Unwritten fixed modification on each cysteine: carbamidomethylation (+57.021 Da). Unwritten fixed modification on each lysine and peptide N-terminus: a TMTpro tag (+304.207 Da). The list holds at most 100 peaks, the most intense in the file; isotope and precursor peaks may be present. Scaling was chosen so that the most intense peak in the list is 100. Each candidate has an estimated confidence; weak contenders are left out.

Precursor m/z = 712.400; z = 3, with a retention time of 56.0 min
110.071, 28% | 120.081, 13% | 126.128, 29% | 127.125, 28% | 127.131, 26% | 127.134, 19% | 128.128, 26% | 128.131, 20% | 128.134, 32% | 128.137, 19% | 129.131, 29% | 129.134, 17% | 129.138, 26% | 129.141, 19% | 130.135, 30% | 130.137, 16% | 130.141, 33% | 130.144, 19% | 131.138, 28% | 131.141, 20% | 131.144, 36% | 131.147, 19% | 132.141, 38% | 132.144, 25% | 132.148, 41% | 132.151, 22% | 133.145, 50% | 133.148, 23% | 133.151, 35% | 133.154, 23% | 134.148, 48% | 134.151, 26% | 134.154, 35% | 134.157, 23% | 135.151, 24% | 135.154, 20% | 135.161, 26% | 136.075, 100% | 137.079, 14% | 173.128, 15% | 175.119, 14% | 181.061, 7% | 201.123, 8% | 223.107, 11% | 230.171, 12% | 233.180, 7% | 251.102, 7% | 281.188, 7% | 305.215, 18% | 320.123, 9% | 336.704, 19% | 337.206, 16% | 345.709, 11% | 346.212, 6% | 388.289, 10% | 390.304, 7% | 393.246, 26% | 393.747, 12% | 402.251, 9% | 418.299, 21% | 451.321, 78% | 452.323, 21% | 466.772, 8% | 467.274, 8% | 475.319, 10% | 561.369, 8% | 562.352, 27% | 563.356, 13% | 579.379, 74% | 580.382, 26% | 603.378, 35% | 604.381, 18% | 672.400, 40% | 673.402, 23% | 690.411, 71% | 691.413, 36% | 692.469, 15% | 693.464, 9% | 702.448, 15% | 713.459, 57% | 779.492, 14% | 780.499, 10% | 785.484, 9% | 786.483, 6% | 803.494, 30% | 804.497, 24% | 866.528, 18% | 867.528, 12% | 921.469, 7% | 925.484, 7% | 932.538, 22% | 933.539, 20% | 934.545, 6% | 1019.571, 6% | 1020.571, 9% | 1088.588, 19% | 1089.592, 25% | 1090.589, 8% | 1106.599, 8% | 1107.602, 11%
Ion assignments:
451.321 → y1 +K
579.379 → y2 +Q
692.469 → y3 +I
779.492 → y4 +S
866.528 → y5 +S
418.299 → b1 +L
475.319 → b2 +G
603.378 → b3 +Q
690.411 → b4 +S
803.494 → b5 +I
932.538 → b6 +E
1019.571 → b7 +S
1106.599 → b8 +S
561.369 → y2-H2O
562.352 → y2-NH3
672.400 → b4-H2O
785.484 → b5-H2O
1088.588 → b8-H2O
390.304 → a1
173.128 → SI-CO internal
201.123 → SI internal
223.107 → SY-CO internal
251.102 → SY internal
136.075 → Y immonium
305.215 → whole tag
126.128 → tag reporter
127.125 → tag reporter
127.131 → tag reporter
127.134 → tag reporter
128.128 → tag reporter
128.131 → tag reporter
128.134 → tag reporter
128.137 → tag reporter
129.131 → tag reporter
129.134 → tag reporter
129.138 → tag reporter
129.141 → tag reporter
130.135 → tag reporter
130.137 → tag reporter
130.141 → tag reporter
130.144 → tag reporter
131.138 → tag reporter
131.141 → tag reporter
131.144 → tag reporter
131.147 → tag reporter
132.141 → tag reporter
132.144 → tag reporter
132.148 → tag reporter
132.151 → tag reporter
133.145 → tag reporter
133.148 → tag reporter
133.151 → tag reporter
133.154 → tag reporter
134.148 → tag reporter
134.151 → tag reporter
134.154 → tag reporter
134.157 → tag reporter
135.151 → tag reporter
135.154 → tag reporter
135.161 → tag reporter
137.079 → Y immonium isotope
452.323 → y1 isotope
563.356 → y2-NH3 isotope
580.382 → y2 isotope
604.381 → b3 isotope
673.402 → b4-H2O isotope
691.413 → b4 isotope
780.499 → y4 isotope
786.483 → b5-H2O isotope
804.497 → b5 isotope
867.528 → y5 isotope
933.539 → b6 isotope
934.545 → b6 2nd isotope
1089.592 → b8-H2O isotope
1090.589 → b8-H2O 2nd isotope
Putative IDs:
- LGQSIESSYSSIQK (prob. 0.99)
Modifications: only the fixed ones
Elemental formula: C81[13C]14H157N19[15N]4O31
Calculated monoisotopic mass: 2134.1767 Da
Bonds covered: 13 of 13
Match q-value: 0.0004
Protein: Anaphase-promoting complex subunit 4 (ANAPC4, Q9UJX5)
Protein positions: 333-346
Organism: Homo sapiens
Precursor neutral mass: 2134.178 Da

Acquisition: The sample material stems from Homo sapiens. Conditions of this sample: material: cells. The sample was digested using trypsin. The technique used to fragment the peptides was HCD.